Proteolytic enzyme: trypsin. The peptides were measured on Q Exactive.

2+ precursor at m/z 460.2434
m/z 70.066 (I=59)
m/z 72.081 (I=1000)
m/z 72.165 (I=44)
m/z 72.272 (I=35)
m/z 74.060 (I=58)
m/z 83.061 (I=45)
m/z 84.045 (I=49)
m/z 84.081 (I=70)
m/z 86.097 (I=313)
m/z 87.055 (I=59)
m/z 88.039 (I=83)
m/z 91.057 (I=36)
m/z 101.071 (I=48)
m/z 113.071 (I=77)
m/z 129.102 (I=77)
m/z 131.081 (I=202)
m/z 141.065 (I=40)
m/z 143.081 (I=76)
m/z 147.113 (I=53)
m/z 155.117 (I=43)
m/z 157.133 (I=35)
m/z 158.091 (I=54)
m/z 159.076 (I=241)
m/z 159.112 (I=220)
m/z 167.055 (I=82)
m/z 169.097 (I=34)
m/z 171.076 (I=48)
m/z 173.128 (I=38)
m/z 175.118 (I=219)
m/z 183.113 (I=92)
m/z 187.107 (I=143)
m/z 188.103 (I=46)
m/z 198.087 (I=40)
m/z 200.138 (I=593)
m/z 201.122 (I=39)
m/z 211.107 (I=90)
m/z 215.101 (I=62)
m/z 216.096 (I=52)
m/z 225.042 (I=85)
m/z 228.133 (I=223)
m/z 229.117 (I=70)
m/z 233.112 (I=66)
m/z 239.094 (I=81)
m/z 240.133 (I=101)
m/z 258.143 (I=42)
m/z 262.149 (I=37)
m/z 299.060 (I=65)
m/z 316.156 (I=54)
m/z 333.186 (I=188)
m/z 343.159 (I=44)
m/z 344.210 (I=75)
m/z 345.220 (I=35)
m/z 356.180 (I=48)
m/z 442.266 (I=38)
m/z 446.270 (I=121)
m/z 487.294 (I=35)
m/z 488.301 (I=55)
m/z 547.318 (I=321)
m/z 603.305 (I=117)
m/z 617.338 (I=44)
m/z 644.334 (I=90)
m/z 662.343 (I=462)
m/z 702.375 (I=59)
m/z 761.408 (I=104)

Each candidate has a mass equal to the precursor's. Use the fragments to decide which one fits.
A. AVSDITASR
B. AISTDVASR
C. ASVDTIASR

Selected: C, ASVDTIASR. Matched fragment ions of the b and y series: 6 for A, 3 for B and 9 for C.

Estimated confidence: confident
Matched peaks:
mz,ion
175.118,y(1)+
262.149,y(2)+
333.186,y(3)+
446.270,y(4)+
547.318,y(5)+
662.343,y(6)+
761.408,y(7)+
159.076,b(2)+
258.143,b(3)+
158.091,y(1)-NH3+
316.156,y(3)-NH3+
644.334,y(6)-H2O+
141.065,b(2)-H2O+
240.133,b(3)-H2O+
131.081,a(2)+
159.112,internal SV-CO
169.097,internal SV-H2O
187.107,internal SV
215.101,internal VD
72.081,immonium V
74.060,immonium T
86.097,immonium L/I
88.039,immonium D